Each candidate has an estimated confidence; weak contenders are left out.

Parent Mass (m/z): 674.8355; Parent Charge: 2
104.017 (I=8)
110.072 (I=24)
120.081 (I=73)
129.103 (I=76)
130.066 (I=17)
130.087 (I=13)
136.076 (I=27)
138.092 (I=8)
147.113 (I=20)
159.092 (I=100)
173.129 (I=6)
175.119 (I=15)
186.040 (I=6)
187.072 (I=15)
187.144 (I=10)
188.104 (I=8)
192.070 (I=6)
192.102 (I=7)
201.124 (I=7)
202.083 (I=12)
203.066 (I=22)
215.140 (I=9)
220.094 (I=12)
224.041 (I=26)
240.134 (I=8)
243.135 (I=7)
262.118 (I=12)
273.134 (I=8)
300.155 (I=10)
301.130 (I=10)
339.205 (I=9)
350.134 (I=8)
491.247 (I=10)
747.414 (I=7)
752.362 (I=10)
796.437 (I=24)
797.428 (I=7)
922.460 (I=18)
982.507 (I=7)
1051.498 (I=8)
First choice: NTKPAAVNWFNS (90%)
Molecular formula: C61H89N17O18 | Bond coverage: 3 of 11 | Observed mass: 1347.656 Da | Order taken from the database: N1-N8, N11-S12
Annotated peaks:
- imm F, 120.081
- imm W, 159.092
- a2, 188.104
- y2-H2O, 202.083
- y2-NH3, 203.066
- y2, 220.094
- internal-PAA, 240.134
- internal-PAAV, 339.205
- y3-NH3, 350.134
- b8, 796.437
- b9, 982.507

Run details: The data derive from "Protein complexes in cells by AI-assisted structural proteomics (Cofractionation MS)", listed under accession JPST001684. The sample derives from Bacillus subtilis subsp. subtilis str. 168. The sample: strain: 168. Proteins were cut into peptides with trypsin. Instrument for these spectra: Q Exactive.